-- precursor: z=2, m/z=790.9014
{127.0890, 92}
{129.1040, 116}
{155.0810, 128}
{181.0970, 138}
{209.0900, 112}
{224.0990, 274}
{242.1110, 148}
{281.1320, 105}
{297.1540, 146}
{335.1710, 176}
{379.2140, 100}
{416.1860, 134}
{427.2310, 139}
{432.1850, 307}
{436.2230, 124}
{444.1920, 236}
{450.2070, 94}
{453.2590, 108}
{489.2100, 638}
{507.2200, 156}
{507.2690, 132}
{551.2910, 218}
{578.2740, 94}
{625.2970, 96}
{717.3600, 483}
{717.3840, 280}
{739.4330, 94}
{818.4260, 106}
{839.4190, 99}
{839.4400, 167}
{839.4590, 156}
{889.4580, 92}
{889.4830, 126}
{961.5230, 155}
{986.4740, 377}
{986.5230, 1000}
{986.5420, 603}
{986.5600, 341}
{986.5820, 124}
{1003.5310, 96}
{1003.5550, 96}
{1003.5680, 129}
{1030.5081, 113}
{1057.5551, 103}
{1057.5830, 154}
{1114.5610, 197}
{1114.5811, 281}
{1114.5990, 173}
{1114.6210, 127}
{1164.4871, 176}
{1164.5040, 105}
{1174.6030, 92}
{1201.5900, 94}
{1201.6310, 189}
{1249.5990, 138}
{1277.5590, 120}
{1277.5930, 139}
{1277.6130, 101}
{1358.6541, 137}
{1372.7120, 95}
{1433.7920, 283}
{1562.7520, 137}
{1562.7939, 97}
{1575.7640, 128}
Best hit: [Gln->pyro-Glu]-QPGPSGAPAQRATRGF
Posterior probability: 90%
Modified residues: cyclisation to pyroglutamate on the N-terminus
Calculated monoisotopic mass: 1579.7855 Da
Backbone bonds with an ion: 6 of 15
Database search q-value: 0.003
Taxon: Homo sapiens
Neutral mass: 1579.788 Da
Residues the ladder does not order: Q1-P2, G3-S5, P8-R11, A12-T13, R14-F16
Annotation: 181.0970 a2; 209.0900 b2; 297.1540 int. PAQ; 379.2140 y3; 432.1850 b5-H2O; 450.2070 b5; 453.2590 int. PAQR; 489.2100 b6-H2O; 507.2200 b6; 551.2910 y5; 818.4260 y7-NH3; 889.4580 y8-NH3; 986.5230 y9-NH3; 1003.5550 y9; 1030.5081 b11; 1057.5551 y10-NH3; 1114.5811 y11-NH3; 1201.5900 y12-NH3; 1372.7120 y14

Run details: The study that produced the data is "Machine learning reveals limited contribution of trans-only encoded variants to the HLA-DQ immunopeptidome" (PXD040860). Sample from Homo sapiens. Recorded for this sample: run type: fraction series; strain: IHW09090; material: HLA-homozygous B lymphoblastoid cells; medium: RPMI with 15% fetal bovine serum and sodium pyruvate; extract: HLA-DQ-bound peptides (SPVL3 antibody affinity eluate); fraction: RP-HPLC fraction 18. No protease was used to prepare these peptides. Acquired on TripleTOF 5600.